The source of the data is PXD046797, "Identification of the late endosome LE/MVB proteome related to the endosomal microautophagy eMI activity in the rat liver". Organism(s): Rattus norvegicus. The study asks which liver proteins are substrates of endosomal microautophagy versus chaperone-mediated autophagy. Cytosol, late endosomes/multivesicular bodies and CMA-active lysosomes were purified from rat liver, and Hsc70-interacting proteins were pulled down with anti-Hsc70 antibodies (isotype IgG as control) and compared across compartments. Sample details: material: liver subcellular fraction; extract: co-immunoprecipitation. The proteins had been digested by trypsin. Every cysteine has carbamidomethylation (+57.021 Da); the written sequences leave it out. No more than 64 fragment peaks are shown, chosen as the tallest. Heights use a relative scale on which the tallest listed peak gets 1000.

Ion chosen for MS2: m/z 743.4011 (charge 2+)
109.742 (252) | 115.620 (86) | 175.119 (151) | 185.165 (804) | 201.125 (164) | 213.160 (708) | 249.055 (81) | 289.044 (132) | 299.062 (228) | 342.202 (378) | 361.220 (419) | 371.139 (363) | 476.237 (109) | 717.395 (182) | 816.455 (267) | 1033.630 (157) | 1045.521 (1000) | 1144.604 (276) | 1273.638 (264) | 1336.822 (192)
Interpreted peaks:
m/z 175.12: y1 +R
m/z 1144.60: y9
m/z 1273.64: y10 +E
m/z 213.16: b2 +VL
m/z 342.20: b3 +E
m/z 185.17: a2
Putative peptide: VLELENDLQKER, probability 90%
Elemental formula: C63H108N18O23
Monoisotopic mass: 1484.7835 Da
Cleavages seen: 3 of 11
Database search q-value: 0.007
Measured neutral mass: 1484.788 Da
Residues whose order the peaks leave open: V1-L2, L4-E11